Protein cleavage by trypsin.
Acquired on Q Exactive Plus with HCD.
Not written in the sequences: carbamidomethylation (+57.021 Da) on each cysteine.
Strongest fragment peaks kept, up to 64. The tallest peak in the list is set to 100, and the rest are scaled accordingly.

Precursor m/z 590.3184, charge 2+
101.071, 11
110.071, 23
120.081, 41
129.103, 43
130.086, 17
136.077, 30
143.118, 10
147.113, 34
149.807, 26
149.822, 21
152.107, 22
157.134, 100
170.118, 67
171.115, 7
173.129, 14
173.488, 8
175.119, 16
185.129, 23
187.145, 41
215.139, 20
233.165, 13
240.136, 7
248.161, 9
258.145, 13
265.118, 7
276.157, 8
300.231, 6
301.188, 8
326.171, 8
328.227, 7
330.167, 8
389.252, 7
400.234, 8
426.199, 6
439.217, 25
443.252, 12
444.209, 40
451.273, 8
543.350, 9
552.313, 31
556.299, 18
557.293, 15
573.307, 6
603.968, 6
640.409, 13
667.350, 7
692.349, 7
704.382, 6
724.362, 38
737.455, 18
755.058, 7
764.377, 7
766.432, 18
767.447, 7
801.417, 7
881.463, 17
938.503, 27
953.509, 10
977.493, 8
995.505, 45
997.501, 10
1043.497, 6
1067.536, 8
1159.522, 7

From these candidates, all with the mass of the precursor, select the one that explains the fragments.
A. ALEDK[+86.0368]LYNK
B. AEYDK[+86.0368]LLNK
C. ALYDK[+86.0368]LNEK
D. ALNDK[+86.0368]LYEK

It is D, ALNDK[+86.0368]LYEK. b and y ions matched in the spectrum: 3 for A, 1 for B, 4 for C and 8 for D.

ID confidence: good, 90%
Peak annotations:
129.103  y1-18
130.086  y1-17
136.077  imm. Y
147.113  y1
157.134  a2
185.129  b2
258.145  y2-18
276.157  y2
439.217  y3
443.252  int DK[+86.0368]L
444.209  int NDK[+86.0368]
552.313  y4
557.293  int LNDK[+86.0368]
766.432  y5
881.463  y6
977.493  y7-18
995.505  y7